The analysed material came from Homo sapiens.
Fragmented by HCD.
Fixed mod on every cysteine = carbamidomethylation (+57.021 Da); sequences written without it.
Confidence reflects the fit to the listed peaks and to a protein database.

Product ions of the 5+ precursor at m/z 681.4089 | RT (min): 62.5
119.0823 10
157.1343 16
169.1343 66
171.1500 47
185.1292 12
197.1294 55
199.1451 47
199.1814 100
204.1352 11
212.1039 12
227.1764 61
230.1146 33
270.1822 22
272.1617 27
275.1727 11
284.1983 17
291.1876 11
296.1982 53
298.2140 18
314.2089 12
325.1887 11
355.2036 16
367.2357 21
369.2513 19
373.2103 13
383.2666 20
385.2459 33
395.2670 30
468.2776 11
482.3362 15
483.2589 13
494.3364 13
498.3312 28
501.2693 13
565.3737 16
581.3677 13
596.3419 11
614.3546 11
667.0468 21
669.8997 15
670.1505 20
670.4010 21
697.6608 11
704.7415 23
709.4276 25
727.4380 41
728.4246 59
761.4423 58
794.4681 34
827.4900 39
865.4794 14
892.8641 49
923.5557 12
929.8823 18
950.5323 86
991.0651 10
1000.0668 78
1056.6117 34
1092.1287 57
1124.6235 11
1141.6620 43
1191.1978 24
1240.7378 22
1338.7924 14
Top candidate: ILSAITQPVVVVAIVGLYRTGKSYLMNKLAGK [0.99]
Modifications: none
Calculated monoisotopic mass: 3401.9836 Da
Neutral mass: 3402.008 Da
Order taken from the database: T6-Q7, P8-V9, G16-L17, Y18-K22, S23-L25, M26-L29, G31-K32
Annotated peaks: 204.1352 -> y2, 275.1727 -> y3, 761.4423 -> y7, 1124.6235 -> y10, 865.4794 -> y15(2+), 950.5323 -> y17(2+), 1000.0668 -> y18(2+), 667.0468 -> y18(3+), 1056.6117 -> y19(2+), 704.7415 -> y19(3+), 1092.1287 -> y20(2+), 728.4246 -> y20(3+), 1141.6620 -> y21(2+), 1191.1978 -> y22(2+), 794.4681 -> y22(3+), 1240.7378 -> y23(2+), 827.4900 -> y23(3+), 1338.7924 -> y25(2+), 892.8641 -> y25(3+), 227.1764 -> b2, 314.2089 -> b3, 385.2459 -> b4, 498.3312 -> b5, 727.4380 -> b7, 923.5557 -> b9, 991.0651 -> y18-H2O(2+), 296.1982 -> b3-H2O, 367.2357 -> b4-H2O, 581.3677 -> b6-H2O, 709.4276 -> b7-H2O, 199.1814 -> a2, 157.1343 -> AI-CO internal, 169.1343 -> PV-CO internal, 171.1500 -> VV-CO internal, 185.1292 -> AI internal, 197.1294 -> PV internal, 199.1451 -> VV internal, 212.1039 -> TQ-H2O internal, 230.1146 -> TQ internal, 270.1822 -> VVA internal, 272.1617 -> LSA internal, 284.1983 -> VAI internal, 298.2140 -> VVV internal, 325.1887 -> QPV internal, 369.2513 -> VVVA internal, 373.2103 -> SAIT internal, 383.2666 -> VVAI internal, 395.2670 -> PVVV internal, 494.3364 -> PVVVV internal, 565.3737 -> PVVVVA internal